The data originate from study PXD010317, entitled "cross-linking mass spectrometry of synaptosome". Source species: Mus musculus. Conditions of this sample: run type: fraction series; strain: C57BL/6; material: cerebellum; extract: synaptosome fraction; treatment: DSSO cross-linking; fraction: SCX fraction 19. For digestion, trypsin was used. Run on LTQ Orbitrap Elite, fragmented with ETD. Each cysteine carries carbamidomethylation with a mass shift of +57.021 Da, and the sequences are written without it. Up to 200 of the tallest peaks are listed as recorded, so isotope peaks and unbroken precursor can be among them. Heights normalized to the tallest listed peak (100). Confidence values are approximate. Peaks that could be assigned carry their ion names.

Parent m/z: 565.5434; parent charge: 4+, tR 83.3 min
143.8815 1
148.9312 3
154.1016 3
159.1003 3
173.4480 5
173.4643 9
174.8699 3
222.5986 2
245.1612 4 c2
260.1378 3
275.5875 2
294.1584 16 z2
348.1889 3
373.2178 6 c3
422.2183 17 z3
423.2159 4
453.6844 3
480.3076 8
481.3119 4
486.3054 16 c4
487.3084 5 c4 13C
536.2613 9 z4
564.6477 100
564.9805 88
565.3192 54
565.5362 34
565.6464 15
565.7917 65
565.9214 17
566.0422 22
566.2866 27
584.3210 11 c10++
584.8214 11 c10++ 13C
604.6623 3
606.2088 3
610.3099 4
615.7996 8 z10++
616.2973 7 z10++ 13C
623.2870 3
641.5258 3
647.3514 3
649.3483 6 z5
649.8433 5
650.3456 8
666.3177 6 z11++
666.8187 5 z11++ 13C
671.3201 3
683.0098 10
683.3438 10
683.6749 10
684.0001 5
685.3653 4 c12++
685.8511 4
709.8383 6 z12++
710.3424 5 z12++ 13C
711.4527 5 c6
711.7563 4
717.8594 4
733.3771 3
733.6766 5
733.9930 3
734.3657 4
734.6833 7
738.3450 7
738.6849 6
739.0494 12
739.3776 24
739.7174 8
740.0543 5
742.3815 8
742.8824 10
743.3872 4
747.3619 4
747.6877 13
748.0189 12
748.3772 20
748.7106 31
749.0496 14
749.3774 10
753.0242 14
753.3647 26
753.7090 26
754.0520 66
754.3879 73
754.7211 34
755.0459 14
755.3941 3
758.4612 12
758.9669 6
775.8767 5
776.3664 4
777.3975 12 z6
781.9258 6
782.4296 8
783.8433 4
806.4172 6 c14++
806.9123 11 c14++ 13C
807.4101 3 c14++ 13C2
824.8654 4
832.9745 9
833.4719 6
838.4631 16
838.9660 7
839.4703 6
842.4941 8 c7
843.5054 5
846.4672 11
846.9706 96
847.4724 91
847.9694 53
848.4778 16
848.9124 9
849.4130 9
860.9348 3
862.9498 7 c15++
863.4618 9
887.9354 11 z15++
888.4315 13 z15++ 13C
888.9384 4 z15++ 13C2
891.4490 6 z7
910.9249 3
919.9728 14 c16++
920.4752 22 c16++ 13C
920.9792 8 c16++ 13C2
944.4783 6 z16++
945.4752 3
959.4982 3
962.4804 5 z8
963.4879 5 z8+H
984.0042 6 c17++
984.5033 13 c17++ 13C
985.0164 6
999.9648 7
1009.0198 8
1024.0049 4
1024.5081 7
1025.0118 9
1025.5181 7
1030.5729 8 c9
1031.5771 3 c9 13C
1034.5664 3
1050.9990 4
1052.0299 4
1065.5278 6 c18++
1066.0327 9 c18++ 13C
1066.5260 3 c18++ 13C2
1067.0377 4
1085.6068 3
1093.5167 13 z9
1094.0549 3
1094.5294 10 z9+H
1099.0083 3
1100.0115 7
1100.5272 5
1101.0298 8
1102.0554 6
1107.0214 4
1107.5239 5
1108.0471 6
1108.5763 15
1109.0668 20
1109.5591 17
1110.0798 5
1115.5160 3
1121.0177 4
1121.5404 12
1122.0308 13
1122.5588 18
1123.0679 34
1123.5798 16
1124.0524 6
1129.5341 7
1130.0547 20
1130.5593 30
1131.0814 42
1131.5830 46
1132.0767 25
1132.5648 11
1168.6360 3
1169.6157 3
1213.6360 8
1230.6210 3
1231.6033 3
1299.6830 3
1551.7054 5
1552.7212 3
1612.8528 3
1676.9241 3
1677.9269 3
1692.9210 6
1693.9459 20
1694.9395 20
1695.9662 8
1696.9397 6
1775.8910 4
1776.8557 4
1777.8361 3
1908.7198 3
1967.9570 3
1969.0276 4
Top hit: NIQIKPMSTHMANQINQYK (prob. 0.99)
PTMs: none
Calculated mass: 2258.1300 Da
Error: +6.4 ppm
Precursor neutral mass: 2258.144 Da